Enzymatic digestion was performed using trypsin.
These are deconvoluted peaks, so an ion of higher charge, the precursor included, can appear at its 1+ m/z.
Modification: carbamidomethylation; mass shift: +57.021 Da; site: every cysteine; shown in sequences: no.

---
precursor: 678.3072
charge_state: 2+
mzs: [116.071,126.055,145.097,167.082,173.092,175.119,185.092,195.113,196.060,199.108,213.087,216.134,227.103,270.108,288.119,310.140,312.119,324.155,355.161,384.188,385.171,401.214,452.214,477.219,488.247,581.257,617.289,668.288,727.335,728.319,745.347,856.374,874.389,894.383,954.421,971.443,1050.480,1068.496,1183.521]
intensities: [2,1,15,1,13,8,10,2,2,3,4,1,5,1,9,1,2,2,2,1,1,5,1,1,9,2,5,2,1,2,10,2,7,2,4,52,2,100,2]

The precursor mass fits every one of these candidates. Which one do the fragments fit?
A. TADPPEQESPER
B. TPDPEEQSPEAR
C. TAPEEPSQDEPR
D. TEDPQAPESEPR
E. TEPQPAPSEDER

Candidate A. b and y ions with a match: 12 for A, 2 for B, 4 for C, 4 for D and 1 for E.

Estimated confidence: secure
Ion assignments: y9 1068.496; y8 971.443; a2 145.097; b2 173.092; internal-SP 185.092; y6 745.347; y4 488.247; b3 288.119; y1 175.119; y7 874.389; y5 617.289; internal-PE 227.103; y3 401.214; internal-DP 213.087; y8-NH3 954.421; internal-PE-CO 199.108; y9-H2O 1050.480; internal-PPE 324.155; internal-PPEQE 581.257; internal-PEQ 355.161; internal-PP 195.113; y7-H2O 856.374; y10 1183.521; y6-NH3 728.319; internal-PPEQES 668.288; b3-H2O 270.108; y3-NH3 384.188; internal-SP-H2O 167.082; internal-PPEQ 452.214; y8-H2O++ 477.219; y6-H2O 727.335; internal-DPP 310.140; b4 385.171